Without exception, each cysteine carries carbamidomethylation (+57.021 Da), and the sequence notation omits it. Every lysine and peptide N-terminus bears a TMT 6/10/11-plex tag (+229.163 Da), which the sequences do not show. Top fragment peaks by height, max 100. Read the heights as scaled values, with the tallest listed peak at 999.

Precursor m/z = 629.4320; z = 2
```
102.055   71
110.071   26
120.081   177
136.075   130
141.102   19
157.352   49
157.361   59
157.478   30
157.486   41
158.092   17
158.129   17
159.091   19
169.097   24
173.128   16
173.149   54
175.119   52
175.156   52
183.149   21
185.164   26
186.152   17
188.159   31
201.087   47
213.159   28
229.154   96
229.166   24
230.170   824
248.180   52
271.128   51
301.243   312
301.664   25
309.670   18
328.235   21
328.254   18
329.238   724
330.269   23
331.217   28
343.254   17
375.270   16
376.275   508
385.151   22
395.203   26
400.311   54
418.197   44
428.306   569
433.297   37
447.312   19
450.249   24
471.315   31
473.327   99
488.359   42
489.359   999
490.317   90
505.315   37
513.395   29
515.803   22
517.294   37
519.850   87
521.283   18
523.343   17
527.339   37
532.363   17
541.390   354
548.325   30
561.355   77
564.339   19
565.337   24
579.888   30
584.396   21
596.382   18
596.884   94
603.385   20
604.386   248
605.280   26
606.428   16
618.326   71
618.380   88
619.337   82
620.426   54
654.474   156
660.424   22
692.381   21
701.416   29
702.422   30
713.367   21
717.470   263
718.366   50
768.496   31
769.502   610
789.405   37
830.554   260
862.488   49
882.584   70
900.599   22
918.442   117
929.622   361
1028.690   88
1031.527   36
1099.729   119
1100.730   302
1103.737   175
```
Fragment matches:
376.275: y1+
489.359: y2+
604.386: y3+
717.470: y4+
830.554: y5+
929.622: y6+
329.238: b1+
428.306: b2+
541.390: b3+
654.474: b4+
769.502: b5+
882.584: b6+
301.243: a1+
400.311: a2+
513.395: a3+
620.426: precursor-H2O++
185.164: internal VI-CO
213.159: internal VI
230.170: intact tag
Proposed peptides:
#1 VVILDIK, probability 99%
Modified residues: only the fixed ones
Elemental formula: C54[13C]8H110N10[15N]2O14
Monoisotopic mass: 1256.8474 Da
Share of listed intensity explained: 63%
Cleavages seen: 6 of 6
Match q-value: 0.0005
From protein: Response regulator (DQK91_20155, A0A6P1ZEZ2)
Location: 51-57
Order not shown by the fragments: none

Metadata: The analysed material came from Oceanidesulfovibrio marinus. Conditions of this sample: run type: fraction series; strain: CS1; material: cells. Protease used: trypsin. Acquisition details: instrument Q Exactive Plus, fragmentation HCD.